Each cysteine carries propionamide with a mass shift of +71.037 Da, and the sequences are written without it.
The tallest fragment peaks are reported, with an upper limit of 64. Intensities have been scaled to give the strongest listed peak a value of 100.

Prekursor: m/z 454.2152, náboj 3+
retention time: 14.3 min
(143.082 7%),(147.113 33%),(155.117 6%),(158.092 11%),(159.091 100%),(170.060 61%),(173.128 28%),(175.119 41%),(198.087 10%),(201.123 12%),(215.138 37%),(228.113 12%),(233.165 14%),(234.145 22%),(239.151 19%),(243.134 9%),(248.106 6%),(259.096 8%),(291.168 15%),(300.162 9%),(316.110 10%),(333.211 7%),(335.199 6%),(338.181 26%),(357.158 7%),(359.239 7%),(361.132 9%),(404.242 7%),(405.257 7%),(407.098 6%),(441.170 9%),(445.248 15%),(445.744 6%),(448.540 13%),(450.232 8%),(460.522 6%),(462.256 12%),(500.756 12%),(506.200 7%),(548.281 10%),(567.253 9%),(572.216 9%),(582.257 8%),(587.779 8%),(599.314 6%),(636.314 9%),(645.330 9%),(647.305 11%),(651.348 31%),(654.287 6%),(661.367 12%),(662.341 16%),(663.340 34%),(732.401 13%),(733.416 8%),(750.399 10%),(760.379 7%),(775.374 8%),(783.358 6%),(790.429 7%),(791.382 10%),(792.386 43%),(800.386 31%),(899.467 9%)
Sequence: WCTVSNHEVSK (prob. 0.99)
PTMs: only the fixed ones
Calculated monoisotopic mass: 1359.6241 Da
Explained intensity: 29%
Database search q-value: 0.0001
Measured neutral mass: 1359.624 Da
Residues whose order the peaks leave open: S5-N6
Explained peaks: y1 at 147.113, y2 at 234.145, y3 at 333.211, y4 at 462.256, y5 at 599.314, y5(2+) at 300.162, y7 at 800.386, y8(2+) at 450.232, y9(2+) at 500.756, y10(2+) at 587.779, b2 at 361.132, y7-NH3 at 783.358, b8-NH3(2+) at 506.200, p-NH3(3+) at 448.540, immonium W at 159.091

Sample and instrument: Proteolysis was carried out with trypsin. Spectra were acquired by HCD fragmentation; the instrument was Orbitrap Exploris 240.